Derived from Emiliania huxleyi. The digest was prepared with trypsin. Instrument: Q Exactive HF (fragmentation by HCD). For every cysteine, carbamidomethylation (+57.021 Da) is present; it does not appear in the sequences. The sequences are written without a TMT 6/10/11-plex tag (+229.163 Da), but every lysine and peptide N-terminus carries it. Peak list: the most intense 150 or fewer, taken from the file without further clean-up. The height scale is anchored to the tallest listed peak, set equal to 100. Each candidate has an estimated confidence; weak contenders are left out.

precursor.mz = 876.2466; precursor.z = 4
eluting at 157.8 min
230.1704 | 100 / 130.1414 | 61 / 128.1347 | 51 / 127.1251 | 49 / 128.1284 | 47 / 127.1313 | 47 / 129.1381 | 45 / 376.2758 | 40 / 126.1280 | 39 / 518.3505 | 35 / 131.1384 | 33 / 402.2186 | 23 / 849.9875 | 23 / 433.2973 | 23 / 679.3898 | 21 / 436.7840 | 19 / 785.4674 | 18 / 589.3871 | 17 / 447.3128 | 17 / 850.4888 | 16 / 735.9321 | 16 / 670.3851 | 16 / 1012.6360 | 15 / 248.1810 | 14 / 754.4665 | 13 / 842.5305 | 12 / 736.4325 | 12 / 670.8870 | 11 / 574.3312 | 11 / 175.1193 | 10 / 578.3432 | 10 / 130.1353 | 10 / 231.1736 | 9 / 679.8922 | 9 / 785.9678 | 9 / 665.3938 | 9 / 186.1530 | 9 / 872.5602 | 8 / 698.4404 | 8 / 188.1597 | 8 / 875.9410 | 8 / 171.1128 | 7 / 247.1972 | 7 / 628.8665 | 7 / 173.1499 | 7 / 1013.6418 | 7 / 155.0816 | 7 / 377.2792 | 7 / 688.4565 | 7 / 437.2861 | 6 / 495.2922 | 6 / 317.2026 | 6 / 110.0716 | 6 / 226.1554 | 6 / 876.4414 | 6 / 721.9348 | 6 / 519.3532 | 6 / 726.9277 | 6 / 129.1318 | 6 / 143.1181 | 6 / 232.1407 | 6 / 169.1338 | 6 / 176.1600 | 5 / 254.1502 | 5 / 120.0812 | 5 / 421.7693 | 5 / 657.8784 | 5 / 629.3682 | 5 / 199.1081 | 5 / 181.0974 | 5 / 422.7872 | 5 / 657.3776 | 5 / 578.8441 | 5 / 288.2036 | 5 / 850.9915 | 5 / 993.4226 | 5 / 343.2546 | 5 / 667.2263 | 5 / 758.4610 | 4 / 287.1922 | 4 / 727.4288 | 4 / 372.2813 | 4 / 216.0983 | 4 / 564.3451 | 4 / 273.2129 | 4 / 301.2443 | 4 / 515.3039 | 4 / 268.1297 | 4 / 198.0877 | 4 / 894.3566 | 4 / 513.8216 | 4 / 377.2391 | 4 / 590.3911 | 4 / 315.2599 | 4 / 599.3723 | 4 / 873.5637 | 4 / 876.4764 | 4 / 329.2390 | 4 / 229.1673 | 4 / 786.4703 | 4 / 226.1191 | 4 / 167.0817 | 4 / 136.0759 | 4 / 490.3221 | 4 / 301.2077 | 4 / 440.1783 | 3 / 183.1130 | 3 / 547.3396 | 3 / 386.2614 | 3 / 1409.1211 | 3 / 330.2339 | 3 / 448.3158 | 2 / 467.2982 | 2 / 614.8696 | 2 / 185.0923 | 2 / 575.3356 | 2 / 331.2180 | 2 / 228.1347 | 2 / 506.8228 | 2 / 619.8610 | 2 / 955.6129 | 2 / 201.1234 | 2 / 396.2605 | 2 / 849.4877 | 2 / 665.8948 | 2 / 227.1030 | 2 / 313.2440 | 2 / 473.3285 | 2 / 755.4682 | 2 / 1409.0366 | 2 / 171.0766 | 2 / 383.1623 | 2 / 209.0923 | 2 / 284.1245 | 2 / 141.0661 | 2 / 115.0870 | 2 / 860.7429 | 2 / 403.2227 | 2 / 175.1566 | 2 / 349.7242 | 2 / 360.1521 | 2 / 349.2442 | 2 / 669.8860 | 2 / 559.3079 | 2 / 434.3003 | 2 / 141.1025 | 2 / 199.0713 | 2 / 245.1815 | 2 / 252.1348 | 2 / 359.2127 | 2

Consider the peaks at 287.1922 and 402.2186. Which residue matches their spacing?
Observed difference: 115.0264. Matching residue: aspartate (D). Residue mass: 115.0269.

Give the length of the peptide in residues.
Peptide length = 29 residues.

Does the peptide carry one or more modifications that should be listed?
Yes, report oxidation on M24.

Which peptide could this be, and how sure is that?
GDIKPGETTLVEPTSGNTGIGLAM[Oxidation]VAAAK
Match confidence: 99%

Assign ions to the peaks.
376.2758 y1, 447.3128 y2, 518.3505 y3, 589.3871 y4, 688.4565 y5, 287.1922 b1, 402.2186 b2, 515.3039 b3, 872.5602 b4, 436.7840 b4++, 513.8216 b6++, 578.3432 b7++, 628.8665 b8++, 679.3898 b9++, 735.9321 b10++, 785.4674 b11++, 849.9875 b12++, 842.5305 y7-CH4SO, 955.6129 y8-CH4SO, 1012.6360 y9-CH4SO, 665.3938 y12-H2O++, 619.8610 b8-H2O++, 670.3851 b9-H2O++, 726.9277 b10-H2O++, 228.1347 internal-GIG, 284.1245 internal-PGE, 360.1521 internal-TSGN, 230.1704 cleaved tag, 126.1280 reporter, 127.1251 reporter, 127.1313 reporter, 128.1284 reporter, 128.1347 reporter, 129.1318 reporter, 129.1381 reporter, 130.1353 reporter, 130.1414 reporter, 131.1384 reporter, 231.1736 cleaved tag iso1, 377.2792 y1 iso1, 403.2227 b2 iso1, 437.2861 b4++ iso1, 448.3158 y2 iso1, 519.3532 y3 iso1, 578.8441 b7++ iso1, 590.3911 y4 iso1, 629.3682 b8++ iso1, 665.8948 y12-H2O++ iso1, 670.8870 b9-H2O++ iso1, 679.8922 b9++ iso1, 727.4288 b10-H2O++ iso1, 736.4325 b10++ iso1, 785.9678 b11++ iso1, 786.4703 b11++ iso2, 850.4888 b12++ iso1, 850.9915 b12++ iso2, 873.5637 b4 iso1, 1013.6418 y9-CH4SO iso1